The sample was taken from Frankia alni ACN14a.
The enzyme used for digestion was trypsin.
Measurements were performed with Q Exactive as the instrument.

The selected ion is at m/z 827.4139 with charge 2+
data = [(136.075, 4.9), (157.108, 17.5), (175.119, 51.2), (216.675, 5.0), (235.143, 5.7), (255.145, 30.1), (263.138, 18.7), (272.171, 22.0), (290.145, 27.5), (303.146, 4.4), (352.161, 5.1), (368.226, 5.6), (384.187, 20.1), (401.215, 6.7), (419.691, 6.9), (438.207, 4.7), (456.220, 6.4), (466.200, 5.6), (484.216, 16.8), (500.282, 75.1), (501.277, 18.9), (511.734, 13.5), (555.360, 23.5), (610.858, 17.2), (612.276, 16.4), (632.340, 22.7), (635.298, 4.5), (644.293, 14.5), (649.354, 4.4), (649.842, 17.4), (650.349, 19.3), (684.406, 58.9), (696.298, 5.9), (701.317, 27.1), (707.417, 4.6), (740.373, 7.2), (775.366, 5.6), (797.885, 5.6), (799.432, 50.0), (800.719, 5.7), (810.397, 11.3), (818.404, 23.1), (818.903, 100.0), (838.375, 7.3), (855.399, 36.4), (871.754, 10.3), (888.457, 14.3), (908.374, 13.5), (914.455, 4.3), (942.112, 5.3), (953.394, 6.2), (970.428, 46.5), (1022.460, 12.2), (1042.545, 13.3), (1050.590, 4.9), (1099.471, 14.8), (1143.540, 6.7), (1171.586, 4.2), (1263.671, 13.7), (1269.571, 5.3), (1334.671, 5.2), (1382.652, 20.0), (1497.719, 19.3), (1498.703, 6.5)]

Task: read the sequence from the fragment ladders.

For the precursor at m/z 827.4139 in charge state 2+, the neutral mass is 1652.813 Da.

y series (read from the C-terminus; start 19.018, water plus a proton):
y1 175.119: +156.101 = R
y2 272.171: +97.052 = P
y 555.360: +283.189 = an unread stretch
y 684.406: +129.046 = E
y 799.432: +115.026 = D
y 914.455: +115.023 = D
y 1042.545: +128.090 = K
y 1171.586: +129.041 = E
y 1497.719: +326.133 = possibly Y + Y
From the final y ion to the whole peptide (MH+): 156.10 = R

b ladder from the N-terminus, baseline proton = 1.007:
b 612.276: +611.269 = an unread stretch
b 740.373: +128.097 = K
b 855.399: +115.026 = D
b 970.428: +115.029 = D
b 1099.471: +129.043 = E
b 1269.571: +170.100 = a gap consistent with A + V, or G + L/I
b 1382.652: +113.081 = L/I
Step from the final b ion to the whole peptide (MH+ - H2O): 253.16 = a gap consistent with P + R

These steps get as far as R{326.133}EKDDE{170.100}LPR, leaving the gaps open. Read L as L or I.

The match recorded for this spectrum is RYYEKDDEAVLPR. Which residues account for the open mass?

YY accounts for the 326.133 gap (calc. 326.127).
AV accounts for the 170.100 gap (calc. 170.106).
Its calculated mass is 1652.816 Da, and the precursor gives 1652.813.

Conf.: 99%
Annotated peaks:
136.075 imm Y
157.108 y1-H2O
175.119 y1
255.145 y2-NH3
272.171 y2
303.146 b2-NH3
368.226 y3-NH3
419.691 b6-NH3^2+
555.360 y5
612.276 b4
635.298 b10^2+
684.406 y6
740.373 b5
799.432 y7
818.404 p-H2O^2+
818.903 p-NH3^2+
838.375 b6-NH3
855.399 b6
914.455 y8
953.394 b7-NH3
970.428 b7
1042.545 y9
1099.471 b8
1171.586 y10
1269.571 b10
1334.671 y11
1382.652 b11
1497.719 y12